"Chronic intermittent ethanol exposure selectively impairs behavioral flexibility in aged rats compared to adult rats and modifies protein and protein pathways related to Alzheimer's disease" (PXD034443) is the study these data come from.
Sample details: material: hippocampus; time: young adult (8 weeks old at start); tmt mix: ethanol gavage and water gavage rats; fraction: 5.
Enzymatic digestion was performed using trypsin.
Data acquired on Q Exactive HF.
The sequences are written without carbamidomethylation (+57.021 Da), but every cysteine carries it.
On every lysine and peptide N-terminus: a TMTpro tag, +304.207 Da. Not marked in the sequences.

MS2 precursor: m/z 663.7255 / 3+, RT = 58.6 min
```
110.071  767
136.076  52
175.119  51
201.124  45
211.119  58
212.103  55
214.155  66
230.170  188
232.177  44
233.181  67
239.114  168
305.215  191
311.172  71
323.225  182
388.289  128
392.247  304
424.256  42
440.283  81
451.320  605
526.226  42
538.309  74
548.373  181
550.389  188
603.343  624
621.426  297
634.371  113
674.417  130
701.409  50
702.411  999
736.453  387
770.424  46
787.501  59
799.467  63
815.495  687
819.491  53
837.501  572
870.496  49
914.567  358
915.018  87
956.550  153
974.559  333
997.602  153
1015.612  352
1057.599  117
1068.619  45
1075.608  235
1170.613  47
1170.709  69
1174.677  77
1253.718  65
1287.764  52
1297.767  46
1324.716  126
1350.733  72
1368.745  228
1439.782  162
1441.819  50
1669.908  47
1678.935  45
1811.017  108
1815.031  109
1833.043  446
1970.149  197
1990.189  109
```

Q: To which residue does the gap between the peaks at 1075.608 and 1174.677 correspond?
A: The peaks are 99.069 apart, matching valine (V) with residue mass 99.068.

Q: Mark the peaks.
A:
y1 451.320
y2 550.389
y3 621.426
y4 736.453
y5 837.501
y6 974.559
y7 1075.608
y7^2 538.309
y8 1174.677
y9 1287.764
y12^2 799.467
b1 392.247
b3 603.343
b4 702.411
b5 815.495
b6 914.567
b7 1015.612
b9 1253.718
b10 1368.745
b11 1439.782
y5-H2O 819.491
y6-H2O 956.550
y7-H2O 1057.599
b7-H2O 997.602
b10-H2O 1350.733
a4 674.417
a5 787.501
int VT 201.124
int TH-CO 211.119
int PN 212.103
int TH 239.114
int PNV 311.172
int PNVL 424.256
imm H 110.071
intact tag 305.215

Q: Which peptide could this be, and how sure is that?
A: SPNVLVTHTDAVK - 99%

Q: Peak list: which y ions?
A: y1, y2, y3, y4, y5, y6, y7, y8, y9 and y12.